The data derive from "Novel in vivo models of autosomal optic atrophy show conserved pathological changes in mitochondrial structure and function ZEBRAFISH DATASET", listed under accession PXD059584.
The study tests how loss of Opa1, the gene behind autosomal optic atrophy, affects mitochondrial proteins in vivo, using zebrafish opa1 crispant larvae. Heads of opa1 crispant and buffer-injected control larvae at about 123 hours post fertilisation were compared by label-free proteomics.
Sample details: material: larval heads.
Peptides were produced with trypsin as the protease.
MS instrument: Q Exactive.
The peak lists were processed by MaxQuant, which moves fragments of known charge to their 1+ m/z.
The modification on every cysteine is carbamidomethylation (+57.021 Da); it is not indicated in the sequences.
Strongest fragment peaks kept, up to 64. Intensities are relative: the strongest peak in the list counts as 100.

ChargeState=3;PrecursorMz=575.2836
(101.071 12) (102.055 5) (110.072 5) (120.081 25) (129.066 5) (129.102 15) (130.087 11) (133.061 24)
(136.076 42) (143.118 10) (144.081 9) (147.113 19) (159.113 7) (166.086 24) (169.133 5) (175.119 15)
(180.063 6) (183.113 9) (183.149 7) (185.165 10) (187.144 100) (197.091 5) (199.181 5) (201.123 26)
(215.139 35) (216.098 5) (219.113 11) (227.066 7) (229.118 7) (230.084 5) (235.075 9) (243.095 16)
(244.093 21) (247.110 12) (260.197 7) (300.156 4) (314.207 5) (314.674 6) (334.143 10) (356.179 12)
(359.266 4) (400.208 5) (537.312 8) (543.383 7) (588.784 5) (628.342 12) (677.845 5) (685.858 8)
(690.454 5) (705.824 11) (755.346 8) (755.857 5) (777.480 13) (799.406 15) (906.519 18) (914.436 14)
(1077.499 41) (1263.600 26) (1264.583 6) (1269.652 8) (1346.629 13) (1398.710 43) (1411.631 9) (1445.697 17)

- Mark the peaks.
  m/z 187.144: a2
m/z 136.076: immonium Y
m/z 1077.499: y8
m/z 215.139: b2
m/z 1263.600: y10
m/z 120.081: immonium F
m/z 147.113: y1
m/z 1445.697: y12-CH4SO
m/z 799.406: y6
m/z 129.102: y1-H2O
m/z 914.436: y7
m/z 1346.629: y11-CH4SO
m/z 247.110: internal VM[+15.9949]
m/z 705.824: y11²⁺
m/z 130.087: y1-NH3
m/z 334.143: internal VM[+15.9949]S
m/z 235.075: internal M[+15.9949]S
m/z 537.312: y4
m/z 314.207: b3
m/z 588.784: y9²⁺
m/z 400.208: y6²⁺

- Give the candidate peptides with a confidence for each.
  TLVM[+15.9949]SVYDFDRFSK
Confidence in the match: 0.99

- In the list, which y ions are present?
  y1, y4, y6, y7, y8, y9, y10 and y11.